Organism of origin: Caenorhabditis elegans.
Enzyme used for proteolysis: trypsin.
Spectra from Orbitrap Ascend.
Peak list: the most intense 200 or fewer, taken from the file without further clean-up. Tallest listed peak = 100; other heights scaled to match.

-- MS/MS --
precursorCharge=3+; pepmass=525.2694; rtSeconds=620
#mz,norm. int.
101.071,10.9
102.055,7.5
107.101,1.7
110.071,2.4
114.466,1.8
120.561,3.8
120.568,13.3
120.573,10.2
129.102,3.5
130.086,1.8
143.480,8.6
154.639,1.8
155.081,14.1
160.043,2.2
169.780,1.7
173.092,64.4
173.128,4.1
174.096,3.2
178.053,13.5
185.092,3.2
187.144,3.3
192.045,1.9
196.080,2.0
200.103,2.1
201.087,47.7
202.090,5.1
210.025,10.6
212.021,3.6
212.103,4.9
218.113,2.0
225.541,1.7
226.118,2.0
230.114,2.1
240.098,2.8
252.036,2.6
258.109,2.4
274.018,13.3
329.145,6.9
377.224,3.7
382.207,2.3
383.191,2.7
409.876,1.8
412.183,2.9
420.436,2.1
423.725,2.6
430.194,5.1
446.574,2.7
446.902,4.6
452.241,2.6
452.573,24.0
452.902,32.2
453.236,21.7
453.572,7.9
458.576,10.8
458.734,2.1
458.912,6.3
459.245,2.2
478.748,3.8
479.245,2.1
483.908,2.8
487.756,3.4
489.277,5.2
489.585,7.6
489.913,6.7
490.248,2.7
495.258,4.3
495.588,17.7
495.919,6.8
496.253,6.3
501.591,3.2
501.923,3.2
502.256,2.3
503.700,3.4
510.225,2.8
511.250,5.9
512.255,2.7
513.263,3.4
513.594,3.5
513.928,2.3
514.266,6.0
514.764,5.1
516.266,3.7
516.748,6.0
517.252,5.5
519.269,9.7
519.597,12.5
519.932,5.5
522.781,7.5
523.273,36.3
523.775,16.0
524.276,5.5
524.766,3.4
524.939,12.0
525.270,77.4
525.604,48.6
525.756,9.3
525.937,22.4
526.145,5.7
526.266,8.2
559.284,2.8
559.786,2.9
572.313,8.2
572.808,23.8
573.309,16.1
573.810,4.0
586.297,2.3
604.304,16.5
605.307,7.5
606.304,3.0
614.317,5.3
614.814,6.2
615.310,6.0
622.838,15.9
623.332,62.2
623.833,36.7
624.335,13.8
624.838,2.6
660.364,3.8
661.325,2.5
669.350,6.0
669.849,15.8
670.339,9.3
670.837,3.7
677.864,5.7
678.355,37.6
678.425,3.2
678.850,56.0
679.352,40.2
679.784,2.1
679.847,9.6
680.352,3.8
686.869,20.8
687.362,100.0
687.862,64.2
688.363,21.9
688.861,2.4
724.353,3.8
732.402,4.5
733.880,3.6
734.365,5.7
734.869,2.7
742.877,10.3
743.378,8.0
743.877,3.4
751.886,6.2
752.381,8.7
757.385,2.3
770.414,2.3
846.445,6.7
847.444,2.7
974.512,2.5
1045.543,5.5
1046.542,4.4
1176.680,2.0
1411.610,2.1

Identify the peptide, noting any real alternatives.
AEQTVAQNKN[Deamidated]RGEK (confident)

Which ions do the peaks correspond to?
101.071 = Q immonium | 102.055 = E immonium | 129.102 = y_1-H2O | 130.086 = y_1-NH3 | 173.092 = a_2 | 174.096 = a_2 isotope | 200.103 = internal AQ | 201.087 = b_2 | 202.090 = b_2 isotope | 212.103 = internal QT-H2O | 230.114 = internal QT | 240.098 = internal EQ-H2O | 258.109 = internal EQ | 329.145 = b_3 | 412.183 = b_4-H2O | 423.725 = y_7(2+) | 430.194 = b_4 | 458.576 = y_12(3+) | 458.912 = y_12(3+) isotope | 459.245 = y_12(3+) 2nd isotope | 478.748 = y_8-H2O(2+) | 479.245 = y_8-H2O(2+) isotope | 487.756 = y_8(2+) | 489.277 = y_4 | 501.591 = y_13(3+) | 501.923 = y_13(3+) isotope | 502.256 = y_13(3+) 2nd isotope | 511.250 = b_5-H2O | 512.255 = b_5-H2O isotope | 514.266 = y_9-H2O(2+) | 514.764 = y_9-H2O(2+) isotope | 519.269 = precursor-H2O(3+) | 519.597 = precursor-NH3(3+) | 519.932 = precursor-NH3(3+) isotope | 523.273 = y_9(2+) | 523.775 = y_9(2+) isotope | 524.276 = y_9(2+) 2nd isotope | 525.270 = precursor(3+) | 525.604 = precursor(3+) isotope | 525.937 = precursor(3+) 2nd isotope | 572.808 = y_10(2+) | 573.309 = y_10(2+) isotope | 573.810 = y_10(2+) 2nd isotope | 586.297 = y_5-H2O | 604.304 = y_5 | 605.307 = y_5 isotope | 614.814 = y_11-NH3(2+) | 623.332 = y_11(2+) | 623.833 = y_11(2+) isotope | 624.335 = y_11(2+) 2nd isotope | 624.838 = y_11(2+) 3rd isotope | 678.355 = y_12-H2O(2+) | 678.850 = y_12-NH3(2+) | 679.352 = y_12-NH3(2+) isotope | 687.362 = y_12(2+) | 687.862 = y_12(2+) isotope | 688.363 = y_12(2+) 2nd isotope | 688.861 = y_12(2+) 3rd isotope | 732.402 = y_6 | 742.877 = y_13-H2O(2+) | 743.378 = y_13-H2O(2+) isotope | 743.877 = y_13-H2O(2+) 2nd isotope | 751.886 = y_13(2+) | 846.445 = y_7 | 847.444 = y_7 isotope | 974.512 = y_8 | 1045.543 = y_9 | 1046.542 = y_9 isotope